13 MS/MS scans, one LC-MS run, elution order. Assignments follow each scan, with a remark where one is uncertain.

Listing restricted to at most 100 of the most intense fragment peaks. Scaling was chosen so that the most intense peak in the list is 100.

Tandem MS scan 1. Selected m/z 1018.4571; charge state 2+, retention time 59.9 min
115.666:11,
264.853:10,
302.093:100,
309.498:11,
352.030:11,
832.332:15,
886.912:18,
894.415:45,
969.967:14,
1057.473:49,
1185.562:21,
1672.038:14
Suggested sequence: FDIDEETKYSSVC(cam)ATNR selected as M+1
ID confidence: highly likely, 90%
Modifications: carbamidomethylation on C13
Bonds covered: 4 of 16
Precursor neutral mass: 2034.900 Da (M+1 peak)
Marked peaks: 832.332 (b7-18), 886.912 (y15^2), 894.415 (y8), 1057.473 (y9), 1185.562 (y10)

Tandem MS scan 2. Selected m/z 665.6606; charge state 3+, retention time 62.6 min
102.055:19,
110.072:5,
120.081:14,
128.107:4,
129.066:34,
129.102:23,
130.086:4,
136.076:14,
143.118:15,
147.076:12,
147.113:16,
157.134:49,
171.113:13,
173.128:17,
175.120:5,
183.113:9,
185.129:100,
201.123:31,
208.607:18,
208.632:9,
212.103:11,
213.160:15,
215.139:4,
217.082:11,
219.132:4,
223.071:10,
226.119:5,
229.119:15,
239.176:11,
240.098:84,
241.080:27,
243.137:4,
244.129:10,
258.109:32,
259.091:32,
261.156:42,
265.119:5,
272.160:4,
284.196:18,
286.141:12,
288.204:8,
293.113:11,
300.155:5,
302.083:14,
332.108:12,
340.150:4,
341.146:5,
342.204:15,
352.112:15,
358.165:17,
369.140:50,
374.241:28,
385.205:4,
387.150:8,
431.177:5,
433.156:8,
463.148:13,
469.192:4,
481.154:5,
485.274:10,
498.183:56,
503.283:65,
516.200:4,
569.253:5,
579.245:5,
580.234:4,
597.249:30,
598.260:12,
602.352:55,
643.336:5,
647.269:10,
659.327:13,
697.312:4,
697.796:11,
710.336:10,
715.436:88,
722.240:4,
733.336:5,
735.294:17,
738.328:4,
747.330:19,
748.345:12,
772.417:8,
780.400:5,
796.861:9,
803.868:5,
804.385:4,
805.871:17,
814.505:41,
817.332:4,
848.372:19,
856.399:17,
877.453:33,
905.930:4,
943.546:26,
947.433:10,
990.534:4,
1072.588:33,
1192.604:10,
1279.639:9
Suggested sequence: LAVTDDTSSDLPHSTHVLS
ID confidence: almost certain, 99%
Modifications: none
Bonds covered: 11 of 18
Precursor neutral mass: 1993.960 Da
Cleavage: one end was not made by the enzyme
Marked peaks: 110.072 (immonium H), 157.134 (a2), 185.129 (b2), 201.123 (y2-18), 219.132 (y2), 284.196 (b3), 643.336 (y6), 748.345 (y14^2), 780.400 (y7), 796.861 (y15-18^2), 805.871 (y15^2), 856.399 (y16^2), 877.453 (y8), 905.930 (y17^2), 990.534 (y9), 1192.604 (y11), 1279.639 (y12)

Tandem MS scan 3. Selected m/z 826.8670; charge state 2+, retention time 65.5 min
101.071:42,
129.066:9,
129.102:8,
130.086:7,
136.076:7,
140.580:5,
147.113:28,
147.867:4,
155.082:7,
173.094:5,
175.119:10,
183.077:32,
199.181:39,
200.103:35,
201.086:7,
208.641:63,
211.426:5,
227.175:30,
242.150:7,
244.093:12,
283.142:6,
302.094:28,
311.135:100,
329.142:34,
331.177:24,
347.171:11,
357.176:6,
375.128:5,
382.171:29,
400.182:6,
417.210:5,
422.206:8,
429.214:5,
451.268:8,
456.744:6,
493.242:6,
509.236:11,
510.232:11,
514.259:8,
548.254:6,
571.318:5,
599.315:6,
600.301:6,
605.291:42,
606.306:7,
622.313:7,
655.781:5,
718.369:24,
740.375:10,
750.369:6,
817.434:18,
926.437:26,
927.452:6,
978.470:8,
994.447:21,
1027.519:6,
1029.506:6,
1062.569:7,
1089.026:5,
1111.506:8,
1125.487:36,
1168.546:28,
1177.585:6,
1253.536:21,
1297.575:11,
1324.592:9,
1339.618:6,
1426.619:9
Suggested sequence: EAQAQMNEELSGW(diox)K
ID confidence: highly likely, 90%
Modifications: dioxidation on W13
Bonds covered: 9 of 13
Precursor neutral mass: 1651.719 Da
Marked peaks: 101.071 (immonium Q), 129.102 (y1-18), 130.086 (y1-17), 147.113 (y1), 173.094 (a2), 183.077 (b2-18), 201.086 (b2), 311.135 (b3-18), 329.142 (b3), 347.171 (y2-18), 382.171 (b4-18), 400.182 (b4), 422.206 (y3), 509.236 (y4), 510.232 (b5-18), 605.291 (y5-17), 622.313 (y5), 994.447 (y8), 1125.487 (y9), 1253.536 (y10), 1324.592 (y11)

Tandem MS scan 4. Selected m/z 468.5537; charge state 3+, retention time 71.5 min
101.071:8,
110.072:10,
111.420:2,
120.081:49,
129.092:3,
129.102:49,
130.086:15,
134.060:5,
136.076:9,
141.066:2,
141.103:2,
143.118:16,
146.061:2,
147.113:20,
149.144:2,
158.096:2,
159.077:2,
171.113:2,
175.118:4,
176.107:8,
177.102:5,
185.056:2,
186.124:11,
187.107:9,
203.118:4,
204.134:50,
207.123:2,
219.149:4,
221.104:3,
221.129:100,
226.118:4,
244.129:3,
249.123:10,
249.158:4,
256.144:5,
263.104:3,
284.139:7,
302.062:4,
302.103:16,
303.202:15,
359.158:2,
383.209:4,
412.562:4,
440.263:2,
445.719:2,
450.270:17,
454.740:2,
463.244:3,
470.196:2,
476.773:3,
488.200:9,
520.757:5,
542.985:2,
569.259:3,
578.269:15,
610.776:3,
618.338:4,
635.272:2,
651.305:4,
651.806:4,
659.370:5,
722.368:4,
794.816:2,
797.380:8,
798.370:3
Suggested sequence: TFDDKEW(diox)FVGK
ID confidence: highly likely, 85%
Modifications: dioxidation on W7
Bonds covered: 9 of 10
Precursor neutral mass: 1402.639 Da
Marked peaks: 120.081 (immonium F), 129.102 (y1-18), 130.086 (y1-17), 147.113 (y1), 186.124 (y2-18), 187.107 (y2-17), 204.134 (y2), 221.129 (a2), 244.129 (internal DK), 249.123 (b2), 263.104 (internal FD), 303.202 (y3), 359.158 (internal DDK), 450.270 (y4), 463.244 (y7^2), 488.200 (internal DDKE), 520.757 (y8^2), 569.259 (y9-18^2), 578.269 (y9^2), 651.806 (y10^2), 797.380 (y6)

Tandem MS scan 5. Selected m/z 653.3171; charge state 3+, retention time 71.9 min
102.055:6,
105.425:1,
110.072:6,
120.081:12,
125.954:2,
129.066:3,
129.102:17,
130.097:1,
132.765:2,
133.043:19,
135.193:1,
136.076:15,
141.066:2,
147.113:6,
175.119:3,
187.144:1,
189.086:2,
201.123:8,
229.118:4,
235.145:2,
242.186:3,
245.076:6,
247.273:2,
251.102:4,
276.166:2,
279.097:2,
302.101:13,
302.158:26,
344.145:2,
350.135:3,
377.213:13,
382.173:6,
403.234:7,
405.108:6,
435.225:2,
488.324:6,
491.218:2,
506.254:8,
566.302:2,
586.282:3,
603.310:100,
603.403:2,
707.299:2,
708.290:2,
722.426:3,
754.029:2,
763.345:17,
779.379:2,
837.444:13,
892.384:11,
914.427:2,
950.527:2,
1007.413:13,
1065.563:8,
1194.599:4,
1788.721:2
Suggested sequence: LKFVYADIDEC(cam)PETTR selected as M+1
ID confidence: almost certain, 98%
Modifications: carbamidomethylation on C11
Bonds covered: 12 of 15
Precursor neutral mass: 1956.929 Da (M+1 peak)
Marked peaks: 102.055 (immonium E), 120.081 (immonium F), 133.043 (immonium C(cam)), 136.076 (immonium Y), 175.119 (y1), 201.123 (internal DI-28), 229.118 (internal DI), 242.186 (b2), 245.076 (internal DE), 276.166 (y2), 302.158 (y5^2), 344.145 (internal DID), 350.135 (internal YAD), 377.213 (y3), 382.173 (y6^2), 405.108 (internal DEC(cam)), 488.324 (b4), 506.254 (y4), 586.282 (y5-17), 603.310 (y5), 722.426 (b6), 763.345 (y6), 837.444 (b7), 892.384 (y7), 950.527 (b8), 1007.413 (y8), 1065.563 (b9), 1194.599 (b10)

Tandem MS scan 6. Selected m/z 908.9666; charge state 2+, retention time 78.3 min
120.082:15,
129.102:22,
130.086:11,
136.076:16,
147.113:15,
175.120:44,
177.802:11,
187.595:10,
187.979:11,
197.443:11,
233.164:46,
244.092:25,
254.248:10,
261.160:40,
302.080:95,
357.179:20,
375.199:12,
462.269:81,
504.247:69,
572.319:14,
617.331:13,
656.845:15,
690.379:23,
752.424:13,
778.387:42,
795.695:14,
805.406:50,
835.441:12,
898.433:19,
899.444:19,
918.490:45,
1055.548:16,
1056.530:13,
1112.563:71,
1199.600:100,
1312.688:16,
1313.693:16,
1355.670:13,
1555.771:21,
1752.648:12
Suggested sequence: FINELSGHIDLDSTVR selected as M+1
ID confidence: almost certain, 99%
Modifications: none
Bonds covered: 11 of 15
Precursor neutral mass: 1815.919 Da (M+1 peak)
Marked peaks: 120.082 (immonium F), 175.120 (y1), 233.164 (a2), 244.092 (internal NE), 261.160 (b2), 357.179 (internal INE), 375.199 (b3), 462.269 (y4), 504.247 (b4), 617.331 (b5), 656.845 (y12^2), 690.379 (y6), 778.387 (y14^2), 805.406 (y7), 898.433 (b8), 918.490 (y8), 1055.548 (y9), 1112.563 (y10), 1199.600 (y11), 1312.688 (y12), 1313.693 (y12 iso1), 1555.771 (y14)

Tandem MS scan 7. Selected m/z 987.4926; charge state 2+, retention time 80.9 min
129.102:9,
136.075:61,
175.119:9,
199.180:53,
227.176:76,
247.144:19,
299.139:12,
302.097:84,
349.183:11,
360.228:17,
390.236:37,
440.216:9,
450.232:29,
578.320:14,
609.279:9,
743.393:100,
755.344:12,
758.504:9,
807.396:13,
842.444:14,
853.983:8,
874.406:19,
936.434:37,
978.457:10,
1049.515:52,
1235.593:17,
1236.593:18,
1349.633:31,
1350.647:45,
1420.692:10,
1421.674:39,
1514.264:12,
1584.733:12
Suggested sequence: ILYYAN(deam)WLENDKTSSR
ID confidence: more likely than not, 65%
Not ruled out: ILYYANWLENDKTSSR selected as M+1, less likely, 20%
Deamidation and a 13C precursor both add about 1 Da.
Precursor neutral mass: 1972.971 Da
Marked peaks (first sequence): 136.075 (immonium Y), 175.119 (y1), 199.180 (a2), 227.176 (b2), 349.183 (y3), 390.236 (b3), 440.216 (internal LYY), 450.232 (y4), 578.320 (y5), 807.396 (y7), 874.406 (y14^2), 936.434 (y8), 1049.515 (y9), 1235.593 (y10), 1236.593 (y10 iso1), 1350.647 (y11), 1421.674 (y12), 1584.733 (y13)

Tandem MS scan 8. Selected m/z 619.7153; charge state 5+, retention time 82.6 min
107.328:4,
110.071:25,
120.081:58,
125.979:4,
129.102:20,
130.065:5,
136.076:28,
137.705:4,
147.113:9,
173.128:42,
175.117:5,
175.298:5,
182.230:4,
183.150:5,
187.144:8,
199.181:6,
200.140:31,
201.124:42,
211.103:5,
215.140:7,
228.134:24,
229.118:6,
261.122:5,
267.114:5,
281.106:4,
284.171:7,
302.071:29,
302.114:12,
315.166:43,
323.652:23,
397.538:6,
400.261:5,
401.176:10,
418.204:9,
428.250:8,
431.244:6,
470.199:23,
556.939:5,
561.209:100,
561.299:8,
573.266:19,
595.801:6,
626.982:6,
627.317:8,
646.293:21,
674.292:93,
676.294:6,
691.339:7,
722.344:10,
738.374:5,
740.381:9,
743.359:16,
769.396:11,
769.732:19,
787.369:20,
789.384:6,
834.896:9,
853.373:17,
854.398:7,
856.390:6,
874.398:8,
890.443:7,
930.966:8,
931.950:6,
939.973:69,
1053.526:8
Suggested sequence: REDC(cam)ILSLNIPLHEATNKDELEAFHK selected as M+2
ID confidence: highly likely, 85%
Not ruled out: REDC(cam)ILSLN(deam)IPLHEATNKDELEAFHK selected as M+1, less likely, 5%
Deamidation and a 13C precursor both add about 1 Da.
Modifications: carbamidomethylation on C4
Bonds covered: 11 of 25
Precursor neutral mass: 3093.540 Da (M+2 peak)
Marked peaks (first sequence): 110.071 (immonium H), 120.081 (immonium F), 129.102 (y1-18), 147.113 (y1), 173.128 (internal LS-28), 200.140 (internal LN-28), 201.124 (internal LS), 228.134 (internal LN), 281.106 (b4^2), 284.171 (y2), 315.166 (internal SLN), 401.176 (b3), 428.250 (internal LSLN), 431.244 (y3), 556.939 (y14^3), 561.209 (b4), 626.982 (y16^3), 627.317 (y16^3 iso1), 646.293 (a5), 674.292 (b5), 740.381 (y19^3), 769.396 (y20^3), 769.732 (y20^3 iso1), 787.369 (b6), 834.896 (y14^2), 856.390 (b7-18), 874.398 (b7), 930.966 (y16-18^2), 939.973 (y16^2), 1053.526 (y18^2)

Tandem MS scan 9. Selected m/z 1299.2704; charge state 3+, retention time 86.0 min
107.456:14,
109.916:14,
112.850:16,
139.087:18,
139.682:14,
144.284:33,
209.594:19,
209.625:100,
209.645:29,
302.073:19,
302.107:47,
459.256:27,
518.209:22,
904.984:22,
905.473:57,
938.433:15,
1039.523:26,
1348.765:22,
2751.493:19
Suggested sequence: C(cam)PPYTGM(ox)AQFVSNFAEPGDPEYAPPKPEVELPSQK selected as M+2
ID confidence: less likely, 30%
Not ruled out: C(cam)PPYTGM(ox)AQFVSN(deam)FAEPGDPEYAPPKPEVELPSQK selected as M+1, less likely, 20%; C(cam)PPYTGM(ox)AQ(deam)FVSNFAEPGDPEYAPPKPEVELPSQK selected as M+1, less likely, 5%
Deamidation and a 13C precursor both add about 1 Da.
Precursor neutral mass: 3894.789 Da (M+2 peak)
Marked peaks (first sequence): 459.256 (y4), 518.209 (b4), 904.984 (y16^2), 1039.523 (y19^2), 1348.765 (y12)

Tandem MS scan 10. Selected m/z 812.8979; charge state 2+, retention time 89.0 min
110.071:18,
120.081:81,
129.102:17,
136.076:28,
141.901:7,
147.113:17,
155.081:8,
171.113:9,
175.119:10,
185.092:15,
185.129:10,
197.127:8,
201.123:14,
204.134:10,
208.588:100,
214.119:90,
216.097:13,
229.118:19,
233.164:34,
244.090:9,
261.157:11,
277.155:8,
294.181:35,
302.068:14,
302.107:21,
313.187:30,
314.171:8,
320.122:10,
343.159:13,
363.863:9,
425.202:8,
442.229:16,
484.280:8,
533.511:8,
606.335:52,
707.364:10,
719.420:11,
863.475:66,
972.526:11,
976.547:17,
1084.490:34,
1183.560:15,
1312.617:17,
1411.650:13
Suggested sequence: VNVEVDQIESW(diox)FK
ID confidence: more likely than not, 80%
Precursor neutral mass: 1623.781 Da
Marked peaks: 120.081 (immonium F), 129.102 (y1-18), 147.113 (y1), 214.119 (b2), 277.155 (y2-17), 294.181 (y2), 313.187 (b3), 343.159 (internal NVE), 425.202 (b4-17), 442.229 (b4), 1084.490 (y8), 1183.560 (y9), 1312.617 (y10)

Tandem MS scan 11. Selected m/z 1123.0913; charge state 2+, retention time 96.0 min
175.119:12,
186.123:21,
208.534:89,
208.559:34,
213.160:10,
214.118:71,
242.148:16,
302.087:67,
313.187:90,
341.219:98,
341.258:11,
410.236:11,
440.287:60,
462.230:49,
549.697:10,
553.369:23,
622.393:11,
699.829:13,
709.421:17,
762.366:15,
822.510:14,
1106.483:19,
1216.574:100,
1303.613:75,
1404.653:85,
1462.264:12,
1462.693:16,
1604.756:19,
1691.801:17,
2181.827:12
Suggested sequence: VLQVLSSLTSPIDESNVGTER selected as M+1
ID confidence: almost certain, 99%
Modifications: none
Bonds covered: 11 of 20
Organism: Arabidopsis thaliana
Precursor neutral mass: 2244.168 Da (M+1 peak)
Marked peaks: 175.119 (y1), 186.123 (internal NV-28), 213.160 (b2), 214.118 (internal NV), 242.148 (internal LQ), 341.219 (b3), 440.287 (b4), 462.230 (y4), 553.369 (b5), 622.393 (b6-18), 709.421 (b7-18), 762.366 (y7), 822.510 (b8-18), 1216.574 (y11), 1303.613 (y12), 1404.653 (y13), 1604.756 (y15), 1691.801 (y16)

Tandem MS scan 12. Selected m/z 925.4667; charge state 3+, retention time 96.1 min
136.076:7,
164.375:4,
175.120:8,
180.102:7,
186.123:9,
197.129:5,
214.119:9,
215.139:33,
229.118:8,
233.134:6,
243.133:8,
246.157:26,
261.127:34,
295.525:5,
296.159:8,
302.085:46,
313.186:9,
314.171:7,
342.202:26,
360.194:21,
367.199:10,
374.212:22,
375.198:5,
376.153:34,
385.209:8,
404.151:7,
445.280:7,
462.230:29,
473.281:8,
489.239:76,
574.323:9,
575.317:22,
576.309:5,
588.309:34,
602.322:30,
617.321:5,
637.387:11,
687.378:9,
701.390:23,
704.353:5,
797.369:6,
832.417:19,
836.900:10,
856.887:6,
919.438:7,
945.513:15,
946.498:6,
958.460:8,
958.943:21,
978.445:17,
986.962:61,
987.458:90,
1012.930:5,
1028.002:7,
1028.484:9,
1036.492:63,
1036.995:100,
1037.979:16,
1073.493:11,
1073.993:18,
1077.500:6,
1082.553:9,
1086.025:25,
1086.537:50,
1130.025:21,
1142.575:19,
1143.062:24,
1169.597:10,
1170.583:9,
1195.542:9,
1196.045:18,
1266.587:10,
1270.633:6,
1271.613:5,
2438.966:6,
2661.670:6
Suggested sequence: IDLM(ox)LVVGGWNSSNTSHLQEISEAR selected as M+2
ID confidence: almost certain, 99%
Modifications: oxidation on M4
Bonds covered: 19 of 24
Precursor neutral mass: 2773.378 Da (M+2 peak)
Marked peaks: 175.120 (y1), 214.119 (internal VGG), 229.118 (b2), 246.157 (y2), 313.186 (internal VVGG), 342.202 (b3), 360.194 (internal M(ox)LV), 374.212 (internal LM(ox)L), 375.198 (y3), 376.153 (internal DLM(ox)), 462.230 (y4), 473.281 (internal LM(ox)LV), 489.239 (b4), 575.317 (y5), 602.322 (b5), 701.390 (b6), 704.353 (y6), 832.417 (y7), 836.900 (y15^2), 945.513 (y8), 958.460 (y17^2), 978.445 (y18-17^2), 986.962 (y18^2), 987.458 (y18^2 iso1), 1036.492 (y19^2), 1036.995 (y19^2 iso1), 1077.500 (y20-17^2), 1082.553 (y9), 1086.025 (y20^2), 1142.575 (y21^2), 1169.597 (y10), 1270.633 (y11)

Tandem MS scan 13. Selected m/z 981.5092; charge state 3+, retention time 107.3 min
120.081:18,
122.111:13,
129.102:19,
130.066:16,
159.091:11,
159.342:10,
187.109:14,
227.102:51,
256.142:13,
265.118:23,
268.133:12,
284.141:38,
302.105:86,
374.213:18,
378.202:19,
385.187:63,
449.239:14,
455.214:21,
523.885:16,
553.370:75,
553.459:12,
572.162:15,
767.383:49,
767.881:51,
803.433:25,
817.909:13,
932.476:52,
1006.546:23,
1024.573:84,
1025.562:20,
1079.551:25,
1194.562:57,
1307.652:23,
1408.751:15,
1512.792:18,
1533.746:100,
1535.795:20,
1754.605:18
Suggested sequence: EQDVKPTLLPWTPEIDFETNTLAQR selected as M+1
ID confidence: highly likely, 90%
Modifications: none
Bonds covered: 8 of 24
Precursor neutral mass: 2941.506 Da (M+1 peak)
Marked peaks: 120.081 (immonium F), 159.091 (immonium W), 227.102 (internal PE), 374.213 (y3), 385.187 (internal PWT), 455.214 (internal PEID), 767.383 (y13^2), 767.881 (y13^2 iso1), 803.433 (y7), 817.909 (b14^2), 932.476 (y8), 1006.546 (b9-18), 1024.573 (b9), 1079.551 (y9), 1194.562 (y10), 1307.652 (y11), 1408.751 (b12), 1533.746 (y13)

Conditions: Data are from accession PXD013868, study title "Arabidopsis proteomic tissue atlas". Taxonomy: Arabidopsis thaliana. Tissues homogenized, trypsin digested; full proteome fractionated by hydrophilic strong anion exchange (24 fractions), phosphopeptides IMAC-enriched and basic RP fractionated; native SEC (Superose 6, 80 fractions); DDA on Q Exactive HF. Experimental condition: strain: Columbia-0; genotype: wild type. Protein digestion was performed with trypsin. Acquisition details: instrument Q Exactive HF, fragmentation HCD.